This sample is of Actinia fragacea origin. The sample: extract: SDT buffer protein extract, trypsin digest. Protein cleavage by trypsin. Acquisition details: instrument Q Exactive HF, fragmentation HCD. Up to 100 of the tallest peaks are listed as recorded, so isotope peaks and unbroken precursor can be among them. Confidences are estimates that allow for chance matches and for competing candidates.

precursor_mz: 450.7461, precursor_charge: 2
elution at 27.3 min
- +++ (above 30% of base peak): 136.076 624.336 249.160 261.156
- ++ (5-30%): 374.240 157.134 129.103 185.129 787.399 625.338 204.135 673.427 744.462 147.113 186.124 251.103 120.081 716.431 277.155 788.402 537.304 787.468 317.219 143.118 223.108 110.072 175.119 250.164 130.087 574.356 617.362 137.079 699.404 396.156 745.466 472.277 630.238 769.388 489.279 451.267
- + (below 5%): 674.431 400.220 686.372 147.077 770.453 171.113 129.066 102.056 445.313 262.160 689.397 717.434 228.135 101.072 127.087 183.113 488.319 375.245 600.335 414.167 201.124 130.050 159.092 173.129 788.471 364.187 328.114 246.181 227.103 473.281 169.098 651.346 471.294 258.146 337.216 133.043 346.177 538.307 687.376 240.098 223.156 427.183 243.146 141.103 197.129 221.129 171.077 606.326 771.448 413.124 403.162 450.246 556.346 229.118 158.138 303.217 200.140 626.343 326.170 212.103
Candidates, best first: {"LYSYIGGK": 0.99}
Elemental formula: C43H65N9O12
Monoisotopic mass: 899.4753 Da
Error: +2.6 ppm
Bond coverage: 7 of 7
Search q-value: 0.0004
From protein: Heme-binding protein 1 (LOC116293997, A0A6P8HXH4)
Location: 68-75
Neutral mass: 899.478 Da
Order taken from the database: none
Marked peaks:
  147.113 y(1)
  204.135 y(2)
  261.156 y(3)
  374.240 y(4)
  537.304 y(5)
  624.336 y(6)
  787.399 y(7)
  277.155 b(2)
  364.187 b(3)
  129.103 y(1)-H2O
  130.087 y(1)-NH3
  186.124 y(2)-H2O
  243.146 y(3)-H2O
  606.326 y(6)-H2O
  769.388 y(7)-H2O
  346.177 b(3)-H2O
  249.160 a(2)
  143.118 internal IG-CO
  171.113 internal IG
  223.108 internal YS-CO
  228.135 internal IGG
  251.103 internal YS
  396.156 internal YSY-H2O
  414.167 internal YSY
  136.076 imm(Y)
  137.079 imm(Y) 13C
  250.164 a(2) 13C
  262.160 y(3) 13C
  375.245 y(4) 13C
  538.307 y(5) 13C
  625.338 y(6) 13C
  626.343 y(6) 13C2
  788.402 y(7) 13C